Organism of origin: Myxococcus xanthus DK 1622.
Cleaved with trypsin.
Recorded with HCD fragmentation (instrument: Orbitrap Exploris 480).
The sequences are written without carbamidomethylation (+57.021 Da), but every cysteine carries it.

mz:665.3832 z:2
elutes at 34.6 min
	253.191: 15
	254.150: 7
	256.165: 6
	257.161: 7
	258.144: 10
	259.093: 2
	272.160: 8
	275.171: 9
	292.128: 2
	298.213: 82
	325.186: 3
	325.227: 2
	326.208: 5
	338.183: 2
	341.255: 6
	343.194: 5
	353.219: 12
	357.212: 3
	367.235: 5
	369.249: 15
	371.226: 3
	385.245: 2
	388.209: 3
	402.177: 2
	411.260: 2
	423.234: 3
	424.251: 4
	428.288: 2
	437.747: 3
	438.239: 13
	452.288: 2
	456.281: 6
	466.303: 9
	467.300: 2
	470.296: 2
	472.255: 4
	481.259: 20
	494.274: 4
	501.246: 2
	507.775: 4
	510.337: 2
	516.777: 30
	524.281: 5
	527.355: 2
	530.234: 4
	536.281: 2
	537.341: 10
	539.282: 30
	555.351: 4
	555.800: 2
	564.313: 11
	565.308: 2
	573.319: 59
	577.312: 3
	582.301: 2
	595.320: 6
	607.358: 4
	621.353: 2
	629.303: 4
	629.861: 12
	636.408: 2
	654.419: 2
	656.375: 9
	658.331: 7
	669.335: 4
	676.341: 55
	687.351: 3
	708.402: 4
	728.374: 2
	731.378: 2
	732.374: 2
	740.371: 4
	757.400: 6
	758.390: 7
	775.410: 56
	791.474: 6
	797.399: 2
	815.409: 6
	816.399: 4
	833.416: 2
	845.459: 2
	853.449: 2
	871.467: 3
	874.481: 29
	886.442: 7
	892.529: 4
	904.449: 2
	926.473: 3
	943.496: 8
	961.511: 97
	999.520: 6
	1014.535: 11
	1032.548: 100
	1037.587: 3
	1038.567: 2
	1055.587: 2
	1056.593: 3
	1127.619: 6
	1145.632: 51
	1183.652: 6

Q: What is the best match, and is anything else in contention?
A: ALLASVVHTYQK
Match probability: 0.99
Next best: none in contention

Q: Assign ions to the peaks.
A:
  254.15 int. LAS-H2O
  257.16 y2-H2O
  258.14 y2-NH3
  272.16 int. LAS
  275.17 y2
  292.13 int. YQ
  298.21 b3
  338.18 int. VHT
  341.26 a4
  357.21 int. ASVV
  369.25 b4
  371.23 int. LASV
  385.25 int. LLAS
  388.21 y6(2+)
  402.18 int. HTY
  423.23 int. SVVH
  428.29 a5
  437.75 y7(2+)
  438.24 y3
  456.28 b5
  472.26 y8-H2O(2+)
  481.26 y8(2+)
  501.25 int. VHTY
  507.78 y9-H2O(2+)
  516.78 y9(2+)
  527.36 a6
  530.23 int. HTYQ
  537.34 b6-H2O
  539.28 y4
  555.35 b6
  564.31 y10-H2O(2+)
  573.32 y10(2+)
  621.35 y11-NH3(2+)
  629.86 y11(2+)
  636.41 b7-H2O
  654.42 b7
  656.38 p-H2O(2+)
  658.33 y5-H2O
  676.34 y5
  757.40 y6-H2O
  758.39 y6-NH3
  775.41 y6
  791.47 b8
  874.48 y7
  892.53 b9
  943.50 y8-H2O
  961.51 y8
  1014.54 y9-H2O
  1032.55 y9
  1037.59 b10-H2O
  1055.59 b10
  1056.59 b10+i
  1127.62 y10-H2O
  1145.63 y10
  1183.65 b11